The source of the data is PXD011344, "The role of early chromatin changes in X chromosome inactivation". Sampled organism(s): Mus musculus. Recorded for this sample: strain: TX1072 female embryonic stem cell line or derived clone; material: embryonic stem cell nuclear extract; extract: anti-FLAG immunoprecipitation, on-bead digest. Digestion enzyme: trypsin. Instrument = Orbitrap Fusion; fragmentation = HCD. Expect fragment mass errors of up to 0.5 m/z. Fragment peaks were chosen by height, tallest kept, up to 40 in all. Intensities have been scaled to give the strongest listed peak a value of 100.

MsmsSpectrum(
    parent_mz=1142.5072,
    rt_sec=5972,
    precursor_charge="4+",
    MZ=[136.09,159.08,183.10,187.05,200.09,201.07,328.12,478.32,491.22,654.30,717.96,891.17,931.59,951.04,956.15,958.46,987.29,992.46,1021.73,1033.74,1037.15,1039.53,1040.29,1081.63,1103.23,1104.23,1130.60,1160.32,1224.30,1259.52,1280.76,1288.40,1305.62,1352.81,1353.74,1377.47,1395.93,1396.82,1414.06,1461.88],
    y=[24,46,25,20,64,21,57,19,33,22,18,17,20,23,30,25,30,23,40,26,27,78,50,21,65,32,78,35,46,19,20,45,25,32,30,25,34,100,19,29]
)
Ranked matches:
1. AQQYYFDAAEAEAWMSEQELYMMSEEKAKDEQSAVSMLK isolated at M+1	uncertain
2. AQQYYFDAAEAEAWMSEQ(+0.98)ELYMMSEEKAKDEQSAVSMLK	outside chance
3. AQQYYFDAAEAEAWMSEQELYMMSEEKAKDEQ(+0.98)SAVSMLK	outside chance
Precursor neutral mass: 4566.000 Da (M+1 peak)
Peak annotations (best match):
1103.23	y(19)++
200.09	b(2)
328.12	b(3)
159.08	immonium W
1224.30	y(21)++
1288.40	y(22)++
1021.73	y(18)++
1395.93	y(24)++
491.22	b(4)
1352.81	y(23)++
956.15	y(17)++
987.29	b(8)
1461.88	y(25)++
1037.15	y(26)+++
183.10	b(2)-NH3
136.09	immonium Y
992.46	y(9)
654.30	b(5)
478.32	y(4)
717.96	y(13)++